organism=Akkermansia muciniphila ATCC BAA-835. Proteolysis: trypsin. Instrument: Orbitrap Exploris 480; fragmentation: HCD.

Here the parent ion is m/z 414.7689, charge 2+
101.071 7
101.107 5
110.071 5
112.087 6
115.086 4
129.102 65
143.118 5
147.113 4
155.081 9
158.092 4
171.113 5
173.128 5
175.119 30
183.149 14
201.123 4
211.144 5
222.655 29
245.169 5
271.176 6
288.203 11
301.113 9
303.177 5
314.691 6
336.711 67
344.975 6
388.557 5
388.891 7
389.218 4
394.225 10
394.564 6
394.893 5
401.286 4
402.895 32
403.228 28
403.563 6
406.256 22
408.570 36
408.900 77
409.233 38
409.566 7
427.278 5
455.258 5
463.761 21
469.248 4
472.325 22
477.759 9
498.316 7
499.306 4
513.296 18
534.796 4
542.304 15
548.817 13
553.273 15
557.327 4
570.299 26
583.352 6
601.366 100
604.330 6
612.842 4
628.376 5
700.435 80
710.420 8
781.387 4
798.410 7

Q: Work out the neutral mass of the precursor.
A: It is 827.523 Da, since (m/z − 1.00728) × 2 gives that value.

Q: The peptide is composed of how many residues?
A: 7 residues in total.

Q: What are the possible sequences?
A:
#1 KVEALIR 0.99

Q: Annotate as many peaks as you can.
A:
* 175.119 = y1
* 288.203 = y2
* 401.286 = y3
* 472.325 = y4
* 601.366 = y5
* 700.435 = y6
* 158.092 = y1-NH3
* 583.352 = y5-H2O
* 211.144 = b2-NH3
* 101.107 = a1
* 406.256 = precursor-NH3++
* 112.087 = immonium R-NH3